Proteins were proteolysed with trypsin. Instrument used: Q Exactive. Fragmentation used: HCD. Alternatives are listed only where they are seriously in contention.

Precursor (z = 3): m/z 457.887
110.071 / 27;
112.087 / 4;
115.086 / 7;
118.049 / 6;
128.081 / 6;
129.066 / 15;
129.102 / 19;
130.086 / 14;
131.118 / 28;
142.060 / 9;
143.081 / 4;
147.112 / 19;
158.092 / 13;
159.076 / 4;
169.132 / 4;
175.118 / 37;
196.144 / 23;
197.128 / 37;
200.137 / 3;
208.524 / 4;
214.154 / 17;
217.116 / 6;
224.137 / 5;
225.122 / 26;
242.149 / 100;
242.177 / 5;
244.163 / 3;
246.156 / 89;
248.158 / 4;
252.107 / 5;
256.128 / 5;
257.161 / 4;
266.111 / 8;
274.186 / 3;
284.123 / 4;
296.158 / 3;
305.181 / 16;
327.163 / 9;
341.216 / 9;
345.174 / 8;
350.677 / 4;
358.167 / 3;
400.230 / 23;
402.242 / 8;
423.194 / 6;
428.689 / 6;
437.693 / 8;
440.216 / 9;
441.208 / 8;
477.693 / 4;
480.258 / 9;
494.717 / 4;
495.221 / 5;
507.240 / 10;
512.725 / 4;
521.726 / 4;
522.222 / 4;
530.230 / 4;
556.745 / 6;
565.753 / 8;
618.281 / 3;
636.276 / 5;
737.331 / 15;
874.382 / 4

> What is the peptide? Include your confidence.
1) QIAANHTESDGTK [secure, 99%]

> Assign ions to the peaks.
242.149 is b2, 110.071 is H immonium, 225.122 is b2-NH3, 129.102 is y1-H2O, 147.112 is y1, 214.154 is a2, 305.181 is y3, 737.331 is y7, 130.086 is y1-NH3, 507.240 is y5, 480.258 is b5-H2O, 565.753 is y11²⁺, 437.693 is y8²⁺, 115.086 is AA-CO internal, 556.745 is y11-H2O²⁺, 428.689 is y8-H2O²⁺, 636.276 is y6, 495.221 is y9²⁺+i, 224.137 is b2-H2O, 252.107 is NH internal, 248.158 is y2, 494.717 is y9²⁺, 530.230 is y10²⁺, 143.081 is AA internal, 521.726 is y10-NH3²⁺, 874.382 is y8, 159.076 is GT internal, 618.281 is y6-H2O, 296.158 is b3-NH3

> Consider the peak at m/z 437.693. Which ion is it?
What appears at m/z 437.693 is y8²⁺, namely the last 8 residues (HTESDGTK), charge 2+.

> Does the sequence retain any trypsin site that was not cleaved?
It has none.

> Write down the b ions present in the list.
b2.

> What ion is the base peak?
The peak at m/z 242.149 belongs to b2, i.e. the first 2 residues (QI), charge 1+.